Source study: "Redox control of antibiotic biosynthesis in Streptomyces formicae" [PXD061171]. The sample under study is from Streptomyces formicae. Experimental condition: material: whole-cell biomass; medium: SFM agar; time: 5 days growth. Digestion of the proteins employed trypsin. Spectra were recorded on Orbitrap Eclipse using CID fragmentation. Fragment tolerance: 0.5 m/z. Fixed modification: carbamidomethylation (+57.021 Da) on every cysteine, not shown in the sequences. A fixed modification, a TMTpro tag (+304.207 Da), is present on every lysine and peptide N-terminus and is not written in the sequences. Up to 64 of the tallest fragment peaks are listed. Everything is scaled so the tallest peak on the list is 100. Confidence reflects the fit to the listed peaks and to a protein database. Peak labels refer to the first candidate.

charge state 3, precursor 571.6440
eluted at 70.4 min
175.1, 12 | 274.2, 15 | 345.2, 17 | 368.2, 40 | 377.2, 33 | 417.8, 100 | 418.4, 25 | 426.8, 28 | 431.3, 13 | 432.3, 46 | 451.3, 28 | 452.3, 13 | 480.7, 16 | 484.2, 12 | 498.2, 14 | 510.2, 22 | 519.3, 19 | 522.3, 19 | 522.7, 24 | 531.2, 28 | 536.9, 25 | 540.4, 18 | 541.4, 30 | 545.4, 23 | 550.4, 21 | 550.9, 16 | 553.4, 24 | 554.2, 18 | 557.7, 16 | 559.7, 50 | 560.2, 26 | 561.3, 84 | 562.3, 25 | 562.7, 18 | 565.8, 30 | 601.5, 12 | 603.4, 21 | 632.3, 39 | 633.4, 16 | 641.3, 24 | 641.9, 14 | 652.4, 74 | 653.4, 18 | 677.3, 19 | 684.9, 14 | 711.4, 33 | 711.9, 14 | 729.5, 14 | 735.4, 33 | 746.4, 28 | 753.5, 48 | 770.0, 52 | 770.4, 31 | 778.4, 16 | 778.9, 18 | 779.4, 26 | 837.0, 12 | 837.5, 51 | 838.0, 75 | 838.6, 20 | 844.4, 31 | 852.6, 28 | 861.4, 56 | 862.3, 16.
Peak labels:
  175.1 y1
  274.2 y2
  345.2 y3
  431.3 y8²⁺
  432.3 y4
  480.7 y9²⁺
  484.2 b6²⁺
  531.2 y10²⁺
  541.4 b7²⁺
  553.4 b2
  561.3 y5
  562.3 y5 iso1
  565.8 precursor-H2O³⁺
  632.3 y6
  633.4 y6 iso1
  641.3 b9²⁺
  652.4 b3
  653.4 b3 iso1
  684.9 b10²⁺
  711.4 b11-H2O²⁺
  735.4 b4-H2O
  746.4 y7
  753.5 b4
  770.0 b12²⁺
  852.6 b5
  861.4 y8
  862.3 y8 iso1
Matches:
* FTVTVDNAESAVR, probability 99%
Mods: only the fixed ones; Calculated monoisotopic mass: 1711.9066 Da; Precursor mass error: +2.1 ppm; Source protein: Lipoprotein (KY5_0834c, A0A291Q2L9); Protein's organism: Streptomyces formicae; Precursor neutral mass: 1711.910 Da